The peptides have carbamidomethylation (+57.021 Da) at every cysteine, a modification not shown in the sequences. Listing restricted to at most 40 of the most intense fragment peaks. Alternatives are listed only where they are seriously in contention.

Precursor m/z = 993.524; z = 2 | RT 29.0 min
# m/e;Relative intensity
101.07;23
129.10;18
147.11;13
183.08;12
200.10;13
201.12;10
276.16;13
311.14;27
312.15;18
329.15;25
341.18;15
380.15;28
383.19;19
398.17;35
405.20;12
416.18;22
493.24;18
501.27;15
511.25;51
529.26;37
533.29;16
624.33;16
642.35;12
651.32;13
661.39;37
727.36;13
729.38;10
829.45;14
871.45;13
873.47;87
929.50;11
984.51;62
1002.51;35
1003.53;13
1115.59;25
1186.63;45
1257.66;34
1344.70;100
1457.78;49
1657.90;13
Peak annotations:
- 147.11: y1 +K
- 276.16: y2 +E
- 405.20: y3 +E
- 533.29: y4 +K
- 661.39: y5 +K
- 873.47: y7 +PD
- 1002.51: y8 +E
- 1115.59: y9 +I
- 1186.63: y10 +A
- 1257.66: y11 +A
- 1344.70: y12 +S
- 1457.78: y13 +I
- 1657.90: y15 +SL
- 829.45: y15(2+)
- 329.15: b3 +EAQ
- 416.18: b4 +S
- 529.26: b5 +L
- 642.35: b6 +I
- 729.38: b7 +S
- 871.45: b9 +AA
- 129.10: y1-18
- 183.08: b2-18
- 311.14: b3-18
- 398.17: b4-18
- 511.25: b5-18
- 624.33: b6-18
- 501.27: a5
- 984.51: prec-18(2+)
- 200.10: int AQ
- 201.12: int SL
- 341.18: int PDK
- 727.36: int PDKKEE
- 101.07: immonium Q
Possible identities:
1. EAQSLISAAIEPDKKEEK [0.99]
PTMs: none | Calculated mass: 1985.0317 Da | Share of listed intensity explained: 88% | Bonds covered: 14 of 17 | Organism: Homo sapiens

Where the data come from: The sample analysed here came from Homo sapiens. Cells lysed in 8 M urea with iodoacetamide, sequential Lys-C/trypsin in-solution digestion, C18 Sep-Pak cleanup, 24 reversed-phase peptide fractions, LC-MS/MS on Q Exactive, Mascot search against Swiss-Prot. Conditions of this sample: run type: fraction series; strain: MHCC97H; material: cells; health: hepatocellular carcinoma; method: Q Exactive, data-dependent LC-MS/MS. Note that fragmentation was by HCD.